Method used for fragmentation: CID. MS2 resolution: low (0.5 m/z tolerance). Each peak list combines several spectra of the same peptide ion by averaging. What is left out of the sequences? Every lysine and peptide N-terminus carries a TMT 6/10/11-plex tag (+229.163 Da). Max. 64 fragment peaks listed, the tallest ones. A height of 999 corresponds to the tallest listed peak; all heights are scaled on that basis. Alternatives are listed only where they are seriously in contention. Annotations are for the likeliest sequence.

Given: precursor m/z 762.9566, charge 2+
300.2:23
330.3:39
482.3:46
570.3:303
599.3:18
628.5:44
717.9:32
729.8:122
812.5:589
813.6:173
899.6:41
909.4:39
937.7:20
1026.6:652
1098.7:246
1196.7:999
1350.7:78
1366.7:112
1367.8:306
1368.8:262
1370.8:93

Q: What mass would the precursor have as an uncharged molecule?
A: Applying (m/z − 1.00728) × 2 yields 1523.899 Da.

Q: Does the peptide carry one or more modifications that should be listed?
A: The answer is no.

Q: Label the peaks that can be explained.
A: 1026.6 -> y10 | 1196.7 -> y12 +VA | 570.3 -> b4 | 812.5 -> b7 +GAN | 909.4 -> b8 +P | 1350.7 -> b12 | 937.7 -> y9-H2O | 482.3 -> b3-NH3 | 813.6 -> b7 iso1

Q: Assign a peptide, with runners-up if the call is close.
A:
  VVAAGANPVQITR (prob. 99%)